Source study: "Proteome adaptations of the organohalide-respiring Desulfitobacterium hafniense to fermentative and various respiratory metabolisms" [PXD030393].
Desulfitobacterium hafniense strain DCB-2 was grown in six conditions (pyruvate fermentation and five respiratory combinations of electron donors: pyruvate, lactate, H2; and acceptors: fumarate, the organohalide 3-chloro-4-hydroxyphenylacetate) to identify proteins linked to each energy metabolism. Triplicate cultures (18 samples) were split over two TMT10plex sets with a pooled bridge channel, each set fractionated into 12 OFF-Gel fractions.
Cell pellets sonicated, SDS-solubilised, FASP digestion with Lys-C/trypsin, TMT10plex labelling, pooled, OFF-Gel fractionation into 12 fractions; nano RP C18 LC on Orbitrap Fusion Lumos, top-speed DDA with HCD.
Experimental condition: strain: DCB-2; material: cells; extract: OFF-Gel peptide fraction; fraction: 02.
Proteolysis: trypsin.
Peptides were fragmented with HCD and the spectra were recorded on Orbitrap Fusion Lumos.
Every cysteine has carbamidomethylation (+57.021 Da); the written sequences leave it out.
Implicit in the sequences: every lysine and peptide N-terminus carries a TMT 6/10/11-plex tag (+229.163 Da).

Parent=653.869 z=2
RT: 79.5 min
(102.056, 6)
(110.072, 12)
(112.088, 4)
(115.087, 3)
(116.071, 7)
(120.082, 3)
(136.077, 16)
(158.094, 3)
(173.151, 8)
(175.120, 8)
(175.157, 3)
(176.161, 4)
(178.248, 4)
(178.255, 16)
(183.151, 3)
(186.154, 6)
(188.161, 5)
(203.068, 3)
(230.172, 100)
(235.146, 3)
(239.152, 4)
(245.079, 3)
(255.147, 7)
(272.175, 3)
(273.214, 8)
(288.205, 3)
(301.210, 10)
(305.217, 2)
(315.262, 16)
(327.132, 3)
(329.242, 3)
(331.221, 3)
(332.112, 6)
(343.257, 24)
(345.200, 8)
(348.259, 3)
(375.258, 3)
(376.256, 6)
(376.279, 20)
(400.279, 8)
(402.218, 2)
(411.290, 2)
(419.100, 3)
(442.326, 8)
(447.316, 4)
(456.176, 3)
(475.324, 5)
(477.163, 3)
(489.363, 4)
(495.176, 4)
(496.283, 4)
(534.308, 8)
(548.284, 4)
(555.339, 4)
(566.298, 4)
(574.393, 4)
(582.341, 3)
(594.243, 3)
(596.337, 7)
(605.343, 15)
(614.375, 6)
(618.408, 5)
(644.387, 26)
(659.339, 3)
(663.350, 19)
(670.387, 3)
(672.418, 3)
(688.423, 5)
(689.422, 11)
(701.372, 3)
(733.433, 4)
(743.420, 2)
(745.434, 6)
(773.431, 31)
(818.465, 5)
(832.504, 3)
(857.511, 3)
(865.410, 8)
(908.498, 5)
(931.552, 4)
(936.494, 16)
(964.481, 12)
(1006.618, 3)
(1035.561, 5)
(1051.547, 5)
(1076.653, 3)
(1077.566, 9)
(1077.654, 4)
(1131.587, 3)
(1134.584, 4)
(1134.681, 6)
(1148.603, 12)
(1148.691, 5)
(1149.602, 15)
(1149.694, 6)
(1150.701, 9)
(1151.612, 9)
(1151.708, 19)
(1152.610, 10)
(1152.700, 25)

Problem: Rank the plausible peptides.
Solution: LVSDEYVRP
ID confidence: 99%

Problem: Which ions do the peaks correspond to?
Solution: {"230.17": "whole tag", "773.43": "b5+", "644.39": "b4+", "343.26": "b1+", "663.35": "y5+", "136.08": "immonium Y", "315.26": "a1+", "936.49": "b6+", "964.48": "y8+", "534.31": "y4+", "865.41": "y7+", "442.33": "b2+", "255.15": "y2-NH3+", "116.07": "y1+", "596.34": "b8++", "102.06": "immonium E", "745.43": "a5+", "332.11": "int(SDE)", "908.50": "a6+", "1035.56": "b7+", "548.28": "int(EYVR)", "112.09": "immonium R-NH3", "495.18": "int(SDEY)", "272.18": "y2+"}

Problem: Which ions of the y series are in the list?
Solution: y1, y2, y4, y5, y7 and y8.

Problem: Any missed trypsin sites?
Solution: Missed cleavages: none.

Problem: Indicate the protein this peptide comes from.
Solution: Uncharacterized protein (Dhaf_1093, B8FZS9), residues 293 to 301.

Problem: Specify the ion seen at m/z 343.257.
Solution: m/z 343.257, ion b1+, the first residue (L), charge 1+.